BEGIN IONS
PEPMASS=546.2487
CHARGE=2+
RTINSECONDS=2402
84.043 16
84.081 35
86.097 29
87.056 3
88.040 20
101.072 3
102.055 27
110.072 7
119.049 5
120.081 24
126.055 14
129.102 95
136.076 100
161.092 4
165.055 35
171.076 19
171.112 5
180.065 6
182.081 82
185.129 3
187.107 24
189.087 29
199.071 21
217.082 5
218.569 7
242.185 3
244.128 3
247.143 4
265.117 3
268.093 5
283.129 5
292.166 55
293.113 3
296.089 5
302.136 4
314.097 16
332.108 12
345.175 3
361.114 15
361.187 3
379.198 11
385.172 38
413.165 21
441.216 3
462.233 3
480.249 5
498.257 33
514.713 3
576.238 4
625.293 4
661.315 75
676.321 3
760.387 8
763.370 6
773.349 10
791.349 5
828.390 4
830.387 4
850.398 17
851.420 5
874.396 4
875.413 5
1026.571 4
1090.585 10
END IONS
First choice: ESDVYKSTY
Confidence in the match: 99%
Formula: C48H70N10O19
Calculated monoisotopic mass: 1090.4819 Da
Matched intensity: 57%
Bond coverage: 6 of 8
Neutral mass: 1090.483 Da
Peaks accounted for: 182.081 is y1, 283.129 is y2, 498.257 is y4, 661.315 is y5, 760.387 is y6, 875.413 is y7, 217.082 is b2, 332.108 is b3, 265.117 is y2-H2O, 480.249 is y4-H2O, 199.071 is b2-H2O, 314.097 is b3-H2O, 413.165 is b4-H2O, 791.349 is b7-H2O, 102.055 is a1, 189.087 is a2, 292.166 is internal YK, 302.136 is internal SDV, 361.187 is internal YKS-H2O, 379.198 is internal YKS, 84.043 is immonium E-H2O, 84.081 is immonium K-NH3, 88.040 is immonium D, 136.076 is immonium Y

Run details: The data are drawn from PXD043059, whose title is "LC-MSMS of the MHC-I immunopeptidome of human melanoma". Species of origin: Homo sapiens. Sample conditions: extract: MHC class I immunoprecipitated peptides. The samples were not digested with a protease. The experiment used orbitrap as its mass spectrometer.